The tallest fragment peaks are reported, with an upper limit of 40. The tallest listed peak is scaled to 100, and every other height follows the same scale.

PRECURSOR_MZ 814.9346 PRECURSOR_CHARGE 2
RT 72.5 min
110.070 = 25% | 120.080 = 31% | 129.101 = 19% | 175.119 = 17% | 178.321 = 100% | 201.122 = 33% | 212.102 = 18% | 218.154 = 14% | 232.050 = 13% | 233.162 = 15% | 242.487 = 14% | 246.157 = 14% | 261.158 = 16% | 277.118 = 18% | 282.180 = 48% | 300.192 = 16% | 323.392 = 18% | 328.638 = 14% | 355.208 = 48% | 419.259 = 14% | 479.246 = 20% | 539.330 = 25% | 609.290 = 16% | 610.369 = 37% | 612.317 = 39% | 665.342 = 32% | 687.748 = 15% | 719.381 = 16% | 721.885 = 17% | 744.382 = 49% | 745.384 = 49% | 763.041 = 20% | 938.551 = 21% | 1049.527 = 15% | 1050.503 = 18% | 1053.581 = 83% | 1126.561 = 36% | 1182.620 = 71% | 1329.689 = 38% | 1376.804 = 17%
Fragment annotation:
| m/z | ion |
|---|---|
| 218.154 | y2 |
| 355.208 | y3 |
| 539.330 | y5 |
| 610.369 | y6 |
| 419.259 | y8++ |
| 938.551 | y9 |
| 1053.581 | y10 |
| 1182.620 | y11 |
| 1329.689 | y12 |
| 665.342 | y12++ |
| 721.885 | y13++ |
| 300.192 | b3 |
| 129.101 | y1-H2O |
| 201.122 | y2-NH3 |
| 282.180 | b3-H2O |
| 277.118 | internal-FE |
| 110.070 | imm(H) |
| 120.080 | imm(F) |
Likeliest peptide: VSLFEDTNLAAIHAK
Assignment confidence: 99%
Precursor mass error: -1.4 ppm
Matched intensity: 52%
Backbone bonds with an ion: 10 of 14
Termini: one end was not made by the enzyme
Order taken from the database: V1-S2, N8-L9, A11-I12, A14-K15

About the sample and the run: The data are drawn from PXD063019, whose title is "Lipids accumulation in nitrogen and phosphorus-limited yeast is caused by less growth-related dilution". Species listed for the study: Yarrowia lipolytica and Rhodotorula toruloides. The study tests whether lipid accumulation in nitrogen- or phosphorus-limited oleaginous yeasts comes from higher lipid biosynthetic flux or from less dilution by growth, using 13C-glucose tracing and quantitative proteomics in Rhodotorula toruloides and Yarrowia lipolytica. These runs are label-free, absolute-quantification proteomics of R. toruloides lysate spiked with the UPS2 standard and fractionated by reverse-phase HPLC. Sample conditions: strain: IFO0880; material: cells; method: label-free data-dependent acquisition, Orbitrap Fusion Lumos. Proteins were digested with trypsin. Precursor fragmentation: HCD.